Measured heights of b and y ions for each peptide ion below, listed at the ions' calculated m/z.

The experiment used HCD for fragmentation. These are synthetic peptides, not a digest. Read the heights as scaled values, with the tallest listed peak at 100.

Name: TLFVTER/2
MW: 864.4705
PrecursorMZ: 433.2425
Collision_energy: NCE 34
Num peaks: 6
175.119 71 y1
215.139 13 b2
304.162 5 y2
362.207 2 b3
504.278 100 y4
764.430 43 y6

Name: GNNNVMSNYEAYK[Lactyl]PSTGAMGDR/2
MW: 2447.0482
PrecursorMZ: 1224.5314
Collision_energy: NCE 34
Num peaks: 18
172.072 3 b2
175.119 13 y1
347.167 6 y3
400.158 7 b4
478.208 5 y4
499.226 11 b5
606.266 4 y6
707.314 3 y7
794.346 5 y8
891.399 100 y9
1091.515 25 y10
1254.578 20 y11
1325.615 15 y12
1454.658 11 y13
1617.721 8 y14
1731.764 5 y15
1818.796 9 y16
1949.837 7 y17

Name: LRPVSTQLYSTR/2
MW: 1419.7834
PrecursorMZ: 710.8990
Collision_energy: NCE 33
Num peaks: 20
175.119 12 y1
270.192 28 b2
276.167 2 y2
363.199 1 y3
391.730 1 b7++
448.272 3 b8++
466.314 3 b4
576.306 14 y10++
639.346 2 y5
654.357 2 y11++
767.405 3 y6
782.452 5 b7
868.452 4 y7
895.536 10 b8
955.484 16 y8
1054.553 3 y9
1058.599 6 b9
1145.631 4 b10
1151.605 100 y10
1246.679 4 b11